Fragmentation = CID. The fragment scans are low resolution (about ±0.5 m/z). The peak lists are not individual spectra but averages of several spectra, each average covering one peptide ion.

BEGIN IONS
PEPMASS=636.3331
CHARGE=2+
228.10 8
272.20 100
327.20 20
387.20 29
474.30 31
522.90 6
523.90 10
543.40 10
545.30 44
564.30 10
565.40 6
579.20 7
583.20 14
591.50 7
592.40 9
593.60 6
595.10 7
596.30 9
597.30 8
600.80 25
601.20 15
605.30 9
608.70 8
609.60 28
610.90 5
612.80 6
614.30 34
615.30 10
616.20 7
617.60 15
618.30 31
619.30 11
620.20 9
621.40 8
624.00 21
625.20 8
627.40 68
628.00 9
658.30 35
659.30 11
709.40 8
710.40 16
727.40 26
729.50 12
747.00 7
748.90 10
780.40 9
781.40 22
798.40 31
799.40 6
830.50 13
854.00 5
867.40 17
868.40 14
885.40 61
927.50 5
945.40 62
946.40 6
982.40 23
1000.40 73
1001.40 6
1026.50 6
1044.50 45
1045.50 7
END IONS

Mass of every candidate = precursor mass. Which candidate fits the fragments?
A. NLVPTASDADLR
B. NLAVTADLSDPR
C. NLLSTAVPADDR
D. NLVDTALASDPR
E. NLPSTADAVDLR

The answer is D, NLVDTALASDPR. Matched b and y ions: 10 for A, 10 for B, 7 for C, 19 for D and 5 for E.

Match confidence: confident
Explained peaks:
ion	m/z
y2	272.20
y3	387.20
y4	474.30
y5	545.30
y6	658.30
y7	729.50
y8	830.50
y9	945.40
y10	1044.50
y10 2+	522.90
y11 2+	579.20
b2	228.10
b3	327.20
b5	543.40
b6	614.30
b7	727.40
b8	798.40
b9	885.40
b10	1000.40
y9-H2O	927.50
y10-H2O	1026.50
b6-H2O	596.30
b7-H2O	709.40
b7-NH3	710.40
b8-H2O	780.40
b8-NH3	781.40
b9-H2O	867.40
b10-H2O	982.40
prec-H2O 2+	627.40
b6 M+1	615.30
y6 M+1	659.30
b8 M+1	799.40
y9 M+1	946.40
b10 M+1	1001.40
y10 M+1	1045.50